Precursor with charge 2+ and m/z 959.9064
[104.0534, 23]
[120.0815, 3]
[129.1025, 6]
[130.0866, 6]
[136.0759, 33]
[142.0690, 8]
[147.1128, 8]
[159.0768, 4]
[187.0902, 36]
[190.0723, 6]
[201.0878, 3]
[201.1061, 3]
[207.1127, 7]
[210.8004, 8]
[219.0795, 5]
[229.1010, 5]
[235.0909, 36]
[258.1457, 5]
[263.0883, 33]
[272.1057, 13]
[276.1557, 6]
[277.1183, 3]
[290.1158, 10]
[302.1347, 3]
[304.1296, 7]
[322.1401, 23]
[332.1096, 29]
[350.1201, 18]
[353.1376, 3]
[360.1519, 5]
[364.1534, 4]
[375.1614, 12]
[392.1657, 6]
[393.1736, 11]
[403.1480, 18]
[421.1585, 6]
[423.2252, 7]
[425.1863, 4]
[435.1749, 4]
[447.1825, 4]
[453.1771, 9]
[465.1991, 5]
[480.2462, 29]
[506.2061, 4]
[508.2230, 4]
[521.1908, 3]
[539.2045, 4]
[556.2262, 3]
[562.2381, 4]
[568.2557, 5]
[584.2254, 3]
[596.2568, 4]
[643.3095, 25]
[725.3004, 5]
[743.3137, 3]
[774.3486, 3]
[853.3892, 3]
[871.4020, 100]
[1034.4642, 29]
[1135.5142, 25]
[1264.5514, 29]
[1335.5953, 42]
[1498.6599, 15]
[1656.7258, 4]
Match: MMSAYAETYPMYGFEK
Estimated confidence: firm, 99%
Mods: none | Elemental formula: C87H123N17O26S3 | Monoisotopic mass: 1917.7987 Da | Precursor error: -0.3 ppm | Intensity explained: 83% | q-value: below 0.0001 | Organism: Bacillus subtilis | Residues the ladder does not order: none
Peaks accounted for: immonium M at 104.0534; immonium F at 120.0815; y1-H2O at 129.1025; y1-NH3 at 130.0866; immonium Y at 136.0759; y1 at 147.1128; int. SA at 159.0768; int. AE at 201.0878; int. PM-CO at 201.1061; int. MS at 219.0795; int. PM at 229.1010; a2 at 235.0909; y2-H2O at 258.1457; b2 at 263.0883; int. MSA-H2O at 272.1057; y2 at 276.1557; int. FE at 277.1183; int. MSA at 290.1158; int. AET at 302.1347; int. SAY-H2O at 304.1296; int. SAY at 322.1401; b3-H2O at 332.1096; b3 at 350.1201; int. YAE at 364.1534; int. YPM at 392.1657; b4-H2O at 403.1480; b4 at 421.1585; y3 at 423.2252; int. MSAY at 453.1771; int. YAET at 465.1991; y4 at 480.2462; a5 at 556.2262; y9^2 at 568.2557; b5 at 584.2254; int. PMYGF at 596.2568; y5 at 643.3095; int. PMYGFE at 725.3004; y6 at 774.3486; y7-H2O at 853.3892; y7 at 871.4020; y8 at 1034.4642; y9 at 1135.5142; y10 at 1264.5514; y11 at 1335.5953; y12 at 1498.6599; y14 at 1656.7258

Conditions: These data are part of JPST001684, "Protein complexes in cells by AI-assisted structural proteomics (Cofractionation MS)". Organism: Bacillus subtilis subsp. subtilis str. 168. Recorded for this sample: strain: 168. Digest: trypsin. Tandem mass spectra were obtained on Q Exactive.